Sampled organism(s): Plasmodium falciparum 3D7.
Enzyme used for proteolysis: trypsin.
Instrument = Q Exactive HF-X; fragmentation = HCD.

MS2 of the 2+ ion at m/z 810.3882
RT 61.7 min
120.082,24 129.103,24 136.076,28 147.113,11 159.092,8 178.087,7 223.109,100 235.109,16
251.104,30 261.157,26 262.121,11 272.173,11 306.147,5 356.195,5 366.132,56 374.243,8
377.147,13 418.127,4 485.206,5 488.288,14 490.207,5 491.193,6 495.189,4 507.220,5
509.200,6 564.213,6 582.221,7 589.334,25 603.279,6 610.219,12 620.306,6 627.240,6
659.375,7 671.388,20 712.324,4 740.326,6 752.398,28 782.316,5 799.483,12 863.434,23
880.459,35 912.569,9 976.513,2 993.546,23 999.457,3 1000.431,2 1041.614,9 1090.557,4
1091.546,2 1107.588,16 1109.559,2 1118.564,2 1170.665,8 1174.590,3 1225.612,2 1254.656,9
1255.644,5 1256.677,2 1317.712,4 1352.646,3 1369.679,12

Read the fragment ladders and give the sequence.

The precursor appears at m/z 810.3882 with charge 2+; its neutral mass is 1618.762 Da.

Reading the y ions from the C-terminus, with water plus a proton (19.018) as the start:
y1 147.113: +128.095 = K
y2 261.157: +114.044 = N
y3 374.243: +113.086 = L/I
y4 488.288: +114.045 = N
y5 589.334: +101.046 = T
y6 752.398: +163.064 = Y
y7 880.459: +128.061 = Q
y8 993.546: +113.087 = L/I
y9 1107.588: +114.042 = N
y10 1254.656: +147.068 = F
y11 1369.679: +115.023 = D
End of the y ladder to MH+: 250.09 = a gap, perhaps C + F, or S + Y

b-ion series, N-terminus onward, starting at 1.007 (a proton):
b2 251.104: +250.097 = a gap, perhaps C + F, or S + Y
b3 366.132: +115.028 = D
b5 627.240: +261.108 = a gap, perhaps F + N
b6 740.326: +113.086 = L/I

That gives {250.097}DFNLQYTNLNK; these steps do not settle the rest. Read L as L or I.

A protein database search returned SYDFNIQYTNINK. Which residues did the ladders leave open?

250.097: SY, 250.095 by calculation
Calculated mass 1618.763 Da; observed 1618.762 Da.

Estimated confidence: near certain
Ions assigned: 120.082 Imm-F | 129.103 y1-H2O | 136.076 Imm-Y | 147.113 y1 | 223.109 a2 | 251.104 b2 | 261.157 y2 | 262.121 internal FN | 356.195 internal NIQ | 366.132 b3 | 374.243 y3 | 377.147 internal DFN | 488.288 y4 | 495.189 b4-H2O | 507.220 internal QYTN | 589.334 y5 | 610.219 b5-NH3 | 627.240 b5 | 740.326 b6 | 752.398 y6 | 863.434 y7-NH3 | 880.459 y7 | 976.513 y8-NH3 | 993.546 y8 | 1090.557 y9-NH3 | 1107.588 y9 | 1254.656 y10 | 1352.646 y11-NH3 | 1369.679 y11